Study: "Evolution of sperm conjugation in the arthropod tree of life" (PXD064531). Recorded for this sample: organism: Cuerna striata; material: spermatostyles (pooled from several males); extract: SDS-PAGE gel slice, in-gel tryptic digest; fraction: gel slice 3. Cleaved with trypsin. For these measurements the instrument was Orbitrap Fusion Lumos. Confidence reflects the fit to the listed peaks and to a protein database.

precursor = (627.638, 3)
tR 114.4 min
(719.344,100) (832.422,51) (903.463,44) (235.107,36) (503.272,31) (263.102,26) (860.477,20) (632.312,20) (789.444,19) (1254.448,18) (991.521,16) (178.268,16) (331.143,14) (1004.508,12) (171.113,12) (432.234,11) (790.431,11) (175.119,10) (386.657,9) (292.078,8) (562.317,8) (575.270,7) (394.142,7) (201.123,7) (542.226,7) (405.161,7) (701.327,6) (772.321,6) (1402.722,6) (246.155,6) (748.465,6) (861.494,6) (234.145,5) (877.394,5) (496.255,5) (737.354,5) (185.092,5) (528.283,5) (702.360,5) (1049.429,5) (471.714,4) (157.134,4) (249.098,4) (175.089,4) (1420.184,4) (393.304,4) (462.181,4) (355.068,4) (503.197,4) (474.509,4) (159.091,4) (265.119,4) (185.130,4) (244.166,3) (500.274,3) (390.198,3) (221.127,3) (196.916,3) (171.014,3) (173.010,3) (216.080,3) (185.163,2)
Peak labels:
175.119	y1+
246.155	y2+
432.234	y3+
503.272	y4+
632.312	y5+
719.344	y6+
832.422	y7+
903.463	y8+
1004.508	y9+
171.113	b2+
331.143	b3+
462.181	b4+
575.270	b5+
877.394	b8+
701.327	y6-H2O+
157.134	AI-CO internal
185.130	AI internal
201.123	LS internal
292.078	C(cam)M internal
405.161	C(cam)ML internal
159.091	imm(W)
Best match: AVC(cam)MLSNTTAISEAWAR
Assignment confidence: 99%
Elemental formula: C79H129N23O26S2 | Explained intensity: 54% | Backbone bonds with an ion: 13 of 16 | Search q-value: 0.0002 | Protein: Tubulin/FtsZ 2-layer sandwich domain-containing protein (g.28699, A0A1B6EJZ0) | Position in protein: 36-52 | Neutral mass: 1879.892 Da
Probable co-eluting peptide: DFMAGGISAAVSK (2+, m/z 627.31): y2+ 234.145, b2+ 263.102, b3+ 394.142, y6+ 562.317, y9+ 789.444, y10+ 860.477, y11+ 991.521